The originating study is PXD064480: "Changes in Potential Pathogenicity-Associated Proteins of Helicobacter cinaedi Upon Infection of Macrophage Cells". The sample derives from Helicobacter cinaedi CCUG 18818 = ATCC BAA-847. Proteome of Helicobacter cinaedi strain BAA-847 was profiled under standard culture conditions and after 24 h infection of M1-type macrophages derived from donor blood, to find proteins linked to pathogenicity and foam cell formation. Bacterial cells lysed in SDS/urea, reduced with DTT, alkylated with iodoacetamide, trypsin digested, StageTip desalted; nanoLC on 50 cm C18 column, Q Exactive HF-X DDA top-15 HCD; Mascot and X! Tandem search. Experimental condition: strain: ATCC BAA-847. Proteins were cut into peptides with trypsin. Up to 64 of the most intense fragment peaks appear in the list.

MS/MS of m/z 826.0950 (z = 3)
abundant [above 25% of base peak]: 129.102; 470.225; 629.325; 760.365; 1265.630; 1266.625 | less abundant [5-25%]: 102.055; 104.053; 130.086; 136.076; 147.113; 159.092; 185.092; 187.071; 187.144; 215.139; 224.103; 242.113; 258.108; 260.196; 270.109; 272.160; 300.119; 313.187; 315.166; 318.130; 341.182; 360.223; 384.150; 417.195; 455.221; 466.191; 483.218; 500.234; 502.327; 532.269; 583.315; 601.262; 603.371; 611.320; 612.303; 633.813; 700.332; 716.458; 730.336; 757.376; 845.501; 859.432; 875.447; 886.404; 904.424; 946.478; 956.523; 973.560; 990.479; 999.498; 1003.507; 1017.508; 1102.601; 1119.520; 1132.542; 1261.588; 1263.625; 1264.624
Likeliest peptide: KTITSTNEAGEEIEQEITEIIK, 99%
Precursor mass error: +1.6 ppm; Matched intensity: 28%; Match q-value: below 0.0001; Source protein: NADH dehydrogenase subunit G (nuoG, A0AAI8MLV2); Precursor neutral mass: 2475.263 Da
Peak identities: 102.055 Imm-E; 129.102 y1-H2O; 130.086 y1-NH3; 147.113 y1; 187.144 y3²⁺; 258.108 int. EAG; 260.196 y2; 500.234 int. EIEQ; 502.327 y4; 603.371 y5; 716.458 y6; 757.376 y13-NH3²⁺; 845.501 y7; 875.447 b8; 946.478 b9; 956.523 y8-NH3; 973.560 y8; 1003.507 b10; 1102.601 y9; 1132.542 b11; 1261.588 b12
Likely co-fragmented peptide: TTDVTGSIELPSGVEMVMPGDNVK (3+, m/z 826.07): 318.130 b3; 360.223 y3; 417.195 b4; 532.269 y5; 629.325 y6; 760.365 y7; 859.432 y8; 904.424 b9; 990.479 y9; 1017.508 b10; 1119.520 y10